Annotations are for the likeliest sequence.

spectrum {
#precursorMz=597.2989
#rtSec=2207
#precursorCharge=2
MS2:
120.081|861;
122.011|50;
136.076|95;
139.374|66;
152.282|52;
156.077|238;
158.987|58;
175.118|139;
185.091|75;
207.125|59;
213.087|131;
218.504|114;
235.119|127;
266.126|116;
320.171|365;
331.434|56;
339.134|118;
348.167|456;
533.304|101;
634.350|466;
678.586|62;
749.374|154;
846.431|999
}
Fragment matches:
* 175.12 = y1
* 533.30 = y5
* 634.35 = y6
* 749.37 = y7
* 846.43 = y8
* 348.17 = b3
* 320.17 = a3
* 185.09 = int PD-28
* 207.13 = int HP-28
* 213.09 = int PD
* 235.12 = int HP
Proposed peptides: {"(-17.03)-QVHPDTGISTR": "very high"}
Modifications: cyclisation to pyroglutamate on the N-terminus
Calculated monoisotopic mass: 1192.5836 Da
Share of listed intensity explained: 62%
Bond coverage: 5 of 10
Order not shown by the fragments: Q1-H3, G7-T10

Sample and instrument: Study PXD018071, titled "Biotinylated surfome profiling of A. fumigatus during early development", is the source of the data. Organism(s): Aspergillus fumigatus CEA10. Recorded for this sample: strain: CEA10; extract: SDS buffer extract. Digestion protease: trypsin. Mass spectrometer used: Q Exactive HF.